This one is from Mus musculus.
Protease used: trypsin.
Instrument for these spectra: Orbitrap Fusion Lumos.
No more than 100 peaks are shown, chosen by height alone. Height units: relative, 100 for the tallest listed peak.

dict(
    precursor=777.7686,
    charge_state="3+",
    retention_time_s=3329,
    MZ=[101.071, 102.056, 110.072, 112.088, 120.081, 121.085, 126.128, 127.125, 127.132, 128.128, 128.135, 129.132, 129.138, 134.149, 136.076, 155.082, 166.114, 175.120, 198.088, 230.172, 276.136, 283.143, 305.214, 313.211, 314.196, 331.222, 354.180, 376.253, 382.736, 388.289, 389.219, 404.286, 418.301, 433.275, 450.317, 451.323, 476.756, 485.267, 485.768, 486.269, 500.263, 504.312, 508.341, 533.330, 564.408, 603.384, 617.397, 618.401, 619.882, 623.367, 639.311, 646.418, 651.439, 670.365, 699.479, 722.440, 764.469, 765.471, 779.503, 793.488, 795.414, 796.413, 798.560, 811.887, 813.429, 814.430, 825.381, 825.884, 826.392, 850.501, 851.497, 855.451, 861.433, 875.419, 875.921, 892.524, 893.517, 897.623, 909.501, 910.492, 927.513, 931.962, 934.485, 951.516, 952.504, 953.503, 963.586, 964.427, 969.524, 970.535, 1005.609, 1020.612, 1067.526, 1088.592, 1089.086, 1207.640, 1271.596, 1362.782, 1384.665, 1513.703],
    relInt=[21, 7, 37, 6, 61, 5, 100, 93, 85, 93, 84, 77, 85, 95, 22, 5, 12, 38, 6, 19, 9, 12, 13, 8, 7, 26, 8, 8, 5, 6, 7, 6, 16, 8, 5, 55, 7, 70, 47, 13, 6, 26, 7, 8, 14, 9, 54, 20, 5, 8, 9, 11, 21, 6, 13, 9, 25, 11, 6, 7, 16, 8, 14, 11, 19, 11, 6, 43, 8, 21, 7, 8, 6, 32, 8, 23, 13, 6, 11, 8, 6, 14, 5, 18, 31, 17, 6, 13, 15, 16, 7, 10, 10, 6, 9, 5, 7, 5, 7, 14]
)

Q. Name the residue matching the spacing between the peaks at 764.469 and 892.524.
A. Subtraction gives 128.055, which matches the residue mass of glutamine (Q) (128.059).

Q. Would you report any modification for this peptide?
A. Yes, it carries a TMTpro tag on the N-terminus.

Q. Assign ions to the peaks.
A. 126.128 reporter ion; 134.149 reporter ion; 128.128 reporter ion; 127.125 reporter ion; 127.132 reporter ion; 129.138 reporter ion; 128.135 reporter ion; 129.132 reporter ion; 485.267 y9²⁺; 120.081 F immonium; 617.397 b4; 485.768 y9²⁺ iso1; 175.120 y1; 952.504 y9-NH3; 504.312 b3; 331.222 y2; 764.469 b5; 892.524 b6; 101.071 Q immonium; 618.401 b4 iso1; 951.516 y9-H2O; 953.503 y9-NH3 iso1; 970.535 y9 iso1; 969.524 y9; 305.214 cleaved tag; 486.269 y9²⁺ iso2; 283.143 internal PGQ; 166.114 y2²⁺; 765.471 b5 iso1; 1067.526 y10-NH3; 376.253 b1; 313.211 y2-H2O; 855.451 y8-NH3; 433.275 b2; 354.180 internal PGQA; 476.756 y9-NH3²⁺; 1005.609 b7; 314.196 y2-NH3; 102.056 E immonium; 389.219 internal LFQ; 112.088 R-NH3 immonium; 670.365 y6-NH3; 500.263 y4-NH3; 121.085 F immonium iso1

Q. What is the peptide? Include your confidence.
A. {"(+304.21)-AGALFQLLEDPGQAVADRR": 0.99}

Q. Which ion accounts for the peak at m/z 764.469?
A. Peak m/z 764.469 -> b5: the first 5 residues (AGALF), charge 1+.

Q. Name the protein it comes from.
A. Tubulin polyglutamylase complex subunit 1 (Tpgs1, Q99MS8), residues 210 to 228.

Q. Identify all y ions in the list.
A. y1, y2 and y9.